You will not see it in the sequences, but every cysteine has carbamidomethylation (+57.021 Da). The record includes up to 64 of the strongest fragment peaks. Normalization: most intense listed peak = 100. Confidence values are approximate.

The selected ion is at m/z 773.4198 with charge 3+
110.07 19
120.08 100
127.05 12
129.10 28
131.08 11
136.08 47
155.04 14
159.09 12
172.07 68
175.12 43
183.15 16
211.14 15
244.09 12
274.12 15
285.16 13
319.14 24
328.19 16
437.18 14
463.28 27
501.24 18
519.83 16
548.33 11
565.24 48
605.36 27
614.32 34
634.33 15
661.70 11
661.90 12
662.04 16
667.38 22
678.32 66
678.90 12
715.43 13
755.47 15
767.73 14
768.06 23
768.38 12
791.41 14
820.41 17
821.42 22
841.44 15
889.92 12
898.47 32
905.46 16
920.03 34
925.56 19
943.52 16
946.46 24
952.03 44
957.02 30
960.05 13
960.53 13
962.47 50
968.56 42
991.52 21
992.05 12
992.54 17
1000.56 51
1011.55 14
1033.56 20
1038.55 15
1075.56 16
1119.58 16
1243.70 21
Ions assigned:
m/z 175.12: y1
m/z 437.18: y3
m/z 565.24: y4
m/z 678.32: y5
m/z 791.41: y6
m/z 905.46: y7
m/z 962.47: y8
m/z 1075.56: y9
m/z 952.03: y17(2+)
m/z 1000.56: y18(2+)
m/z 667.38: y18(3+)
m/z 172.07: b2
m/z 319.14: b3
m/z 1033.56: b10
m/z 1243.70: b12
m/z 678.90: b13(2+)
m/z 501.24: y4-CH4SO
m/z 274.12: y4-H2O(2+)
m/z 614.32: y5-CH4SO
m/z 920.03: y17-CH4SO(2+)
m/z 943.52: y17-NH3(2+)
m/z 968.56: y18-CH4SO(2+)
m/z 992.05: y18-NH3(2+)
m/z 155.04: b2-NH3
m/z 183.15: internal PL-CO
m/z 211.14: internal PL
m/z 285.16: internal LGN
m/z 120.08: imm. F
m/z 992.54: y18-NH3(2+) isotope
Top hit: GNFPPGPRPLPLLGNLLQM(ox)DR
How sure: very high, 99%
Chemical formula: C104H168N30O28S | Theoretical neutral mass: 2317.2365 Da | Mass error: +0.5 ppm | Bond coverage: 12 of 20 | Neutral mass: 2317.238 Da | Stretches of unproven order: G1-N2, P5-L10, P11-L12, M19-D20

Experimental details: Derived from Mus musculus. Recorded for this sample: genotype: wild type; material: lung; extract: integral membrane fraction (carbonate-extracted); time: adult. Protease: trypsin.